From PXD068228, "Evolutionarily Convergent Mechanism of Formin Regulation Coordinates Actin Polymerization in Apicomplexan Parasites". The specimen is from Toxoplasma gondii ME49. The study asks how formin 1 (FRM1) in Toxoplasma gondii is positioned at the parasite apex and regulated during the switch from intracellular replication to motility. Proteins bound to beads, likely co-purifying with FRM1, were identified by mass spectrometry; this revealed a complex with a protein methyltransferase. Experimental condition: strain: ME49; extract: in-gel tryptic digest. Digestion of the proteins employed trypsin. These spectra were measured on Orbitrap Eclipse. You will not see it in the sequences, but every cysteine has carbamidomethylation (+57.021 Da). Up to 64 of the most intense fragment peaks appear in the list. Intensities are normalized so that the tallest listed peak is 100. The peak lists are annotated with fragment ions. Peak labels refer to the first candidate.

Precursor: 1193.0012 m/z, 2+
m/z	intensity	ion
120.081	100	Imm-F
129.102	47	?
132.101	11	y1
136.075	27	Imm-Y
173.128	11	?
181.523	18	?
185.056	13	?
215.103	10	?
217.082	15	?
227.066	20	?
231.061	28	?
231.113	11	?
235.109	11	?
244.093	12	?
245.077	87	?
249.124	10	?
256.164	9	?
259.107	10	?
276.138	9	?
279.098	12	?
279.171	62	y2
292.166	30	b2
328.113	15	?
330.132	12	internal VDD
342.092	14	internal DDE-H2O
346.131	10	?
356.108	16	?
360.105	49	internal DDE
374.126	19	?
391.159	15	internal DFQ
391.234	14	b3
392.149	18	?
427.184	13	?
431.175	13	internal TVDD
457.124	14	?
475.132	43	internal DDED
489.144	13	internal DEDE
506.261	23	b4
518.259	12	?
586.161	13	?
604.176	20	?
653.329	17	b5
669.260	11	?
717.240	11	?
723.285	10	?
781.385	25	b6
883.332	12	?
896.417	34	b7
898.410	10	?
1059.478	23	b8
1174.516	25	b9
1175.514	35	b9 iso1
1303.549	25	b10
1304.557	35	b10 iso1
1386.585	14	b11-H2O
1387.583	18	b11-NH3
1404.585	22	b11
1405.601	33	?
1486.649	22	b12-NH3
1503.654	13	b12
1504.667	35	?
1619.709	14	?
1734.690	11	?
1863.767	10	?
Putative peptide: YKVDFQDYDETVDDEDEFI [0.99]
Calculated monoisotopic mass: 2383.9856 Da
Share of listed intensity explained: 53%
Backbone bonds with an ion: 13 of 18
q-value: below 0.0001
Protein: Eukaryotic peptide chain release factor subunit 1 (TGME49_304710, A0A125YSN1)
Position in protein: 796-814
Organism: Toxoplasma gondii
Stretches of unproven order: Y1-K2, D13-E17